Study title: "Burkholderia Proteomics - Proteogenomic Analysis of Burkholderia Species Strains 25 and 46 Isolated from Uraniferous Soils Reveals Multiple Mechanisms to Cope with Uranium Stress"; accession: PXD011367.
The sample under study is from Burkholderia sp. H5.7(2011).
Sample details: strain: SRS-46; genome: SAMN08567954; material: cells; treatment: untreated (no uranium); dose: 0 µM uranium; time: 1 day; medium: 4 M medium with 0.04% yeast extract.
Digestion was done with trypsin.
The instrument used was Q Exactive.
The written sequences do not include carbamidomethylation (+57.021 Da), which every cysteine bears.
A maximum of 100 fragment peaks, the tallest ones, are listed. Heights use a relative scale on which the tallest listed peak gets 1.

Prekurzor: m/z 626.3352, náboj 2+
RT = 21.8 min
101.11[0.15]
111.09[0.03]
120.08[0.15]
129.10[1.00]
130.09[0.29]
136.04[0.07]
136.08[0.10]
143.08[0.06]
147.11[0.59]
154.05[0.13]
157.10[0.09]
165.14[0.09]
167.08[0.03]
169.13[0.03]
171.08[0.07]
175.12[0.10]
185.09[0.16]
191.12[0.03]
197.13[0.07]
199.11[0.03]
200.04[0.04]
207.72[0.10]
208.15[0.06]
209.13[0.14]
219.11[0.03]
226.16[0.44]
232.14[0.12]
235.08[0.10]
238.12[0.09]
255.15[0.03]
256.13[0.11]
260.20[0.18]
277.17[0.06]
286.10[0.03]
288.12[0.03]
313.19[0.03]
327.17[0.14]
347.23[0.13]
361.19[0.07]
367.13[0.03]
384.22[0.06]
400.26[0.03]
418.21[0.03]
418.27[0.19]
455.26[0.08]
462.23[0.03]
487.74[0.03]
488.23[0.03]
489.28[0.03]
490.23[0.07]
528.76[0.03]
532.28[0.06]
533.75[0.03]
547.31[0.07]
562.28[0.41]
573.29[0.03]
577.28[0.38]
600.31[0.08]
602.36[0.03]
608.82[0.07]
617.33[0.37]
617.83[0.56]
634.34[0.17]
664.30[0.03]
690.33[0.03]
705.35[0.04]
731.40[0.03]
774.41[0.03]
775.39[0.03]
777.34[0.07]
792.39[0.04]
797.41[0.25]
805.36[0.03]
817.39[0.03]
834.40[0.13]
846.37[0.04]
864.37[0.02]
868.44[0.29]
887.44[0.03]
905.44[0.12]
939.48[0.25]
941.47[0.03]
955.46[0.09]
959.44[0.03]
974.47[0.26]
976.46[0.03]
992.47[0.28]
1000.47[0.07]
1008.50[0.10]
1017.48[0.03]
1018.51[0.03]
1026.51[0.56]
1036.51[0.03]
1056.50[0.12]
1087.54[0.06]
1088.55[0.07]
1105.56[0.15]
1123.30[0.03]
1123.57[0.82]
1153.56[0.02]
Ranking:
#1 KPSAAYSEASIK, 99%
Modifications: none
Precursor mass error: +4.1 ppm
Explained intensity: 76%
Bond coverage: 11 of 11
Measured neutral mass: 1250.656 Da
Order taken from the database: none
Ions assigned: 129.10 y1-H2O; 1123.57 y11; 147.11 y1; 617.83 precursor-NH3^2; 1026.51 y10; 226.16 b2; 562.28 y11^2; 617.33 precursor-H2O^2; 130.09 y1-NH3; 868.44 y8; 992.47 b10; 974.47 b10-H2O; 797.41 y7; 939.48 y9; 418.27 y4; 260.20 y2; 634.34 y6; 185.09 int. PS; 101.11 a1; 1105.56 b11; 209.13 b2-NH3; 327.17 int. PSAA; 834.40 b8; 347.23 y3; 905.44 b9; 256.13 int. PSA; 1008.50 y10-H2O; 136.08 imm Y; 238.12 int. PSA-H2O; 157.10 int. PS-CO; 455.26 b5; 600.31 b6-H2O; 1088.55 b11-H2O iso1; 490.23 int. PSAAY; 547.31 y5; 143.08 int. AA; 1087.54 b11-H2O; 208.15 b2-H2O; 384.22 b4; 705.35 b7; 488.23 b10-H2O^2 iso1; 313.19 b3; 487.74 b10-H2O^2; 288.12 int. SEA; 167.08 int. PS-H2O; 400.26 y4-H2O